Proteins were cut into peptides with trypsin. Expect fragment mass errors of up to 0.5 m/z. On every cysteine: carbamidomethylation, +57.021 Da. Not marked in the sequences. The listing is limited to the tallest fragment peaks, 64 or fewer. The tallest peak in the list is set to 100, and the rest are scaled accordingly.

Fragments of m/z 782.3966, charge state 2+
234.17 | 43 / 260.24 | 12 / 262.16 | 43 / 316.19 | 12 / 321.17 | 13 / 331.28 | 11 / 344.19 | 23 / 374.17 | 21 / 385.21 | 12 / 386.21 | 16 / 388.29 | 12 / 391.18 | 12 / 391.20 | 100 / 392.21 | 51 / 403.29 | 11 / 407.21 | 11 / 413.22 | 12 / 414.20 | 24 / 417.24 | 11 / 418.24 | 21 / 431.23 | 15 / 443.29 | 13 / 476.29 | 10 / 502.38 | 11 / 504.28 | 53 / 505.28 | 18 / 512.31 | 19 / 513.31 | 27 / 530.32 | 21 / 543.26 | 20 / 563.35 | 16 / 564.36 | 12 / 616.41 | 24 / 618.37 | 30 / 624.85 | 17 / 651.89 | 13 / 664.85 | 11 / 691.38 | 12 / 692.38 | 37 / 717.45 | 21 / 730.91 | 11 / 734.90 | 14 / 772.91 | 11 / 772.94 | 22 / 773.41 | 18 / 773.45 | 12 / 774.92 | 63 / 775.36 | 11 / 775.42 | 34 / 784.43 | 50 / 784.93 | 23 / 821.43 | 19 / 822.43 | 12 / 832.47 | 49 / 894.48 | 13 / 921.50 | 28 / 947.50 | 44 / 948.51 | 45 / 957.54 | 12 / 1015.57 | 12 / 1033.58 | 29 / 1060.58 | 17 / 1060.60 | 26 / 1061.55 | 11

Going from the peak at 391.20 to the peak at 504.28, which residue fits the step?
A difference of 113.08 is observed; it matches leucine or isoleucine (L/I), residue mass 113.08.

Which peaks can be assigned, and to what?
y2	260.24
y3	388.29
y5	616.41
y6	717.45
y7	832.47
y8	947.50
y9	1060.60
y11++	651.89
b2	262.16
b3	391.20
b4	504.28
b8	948.51
b3-NH3	374.17
a2	234.17
a4	476.29
parent-H2O++	773.41
b4 isotope	505.28
y9 isotope	1061.55

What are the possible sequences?
NFELLDDTDIQLK
Conf.: 99%

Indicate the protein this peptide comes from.
Vacuolar protein sorting-associated protein 3 (VPS3, P23643), residues 942 to 954.

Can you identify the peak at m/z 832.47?
The peak at m/z 832.47 is y7: the last 7 residues (DTDIQLK), charge 1+.

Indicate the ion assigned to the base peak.
m/z 391.20 represents b3, namely the first 3 residues (NFE), charge 1+.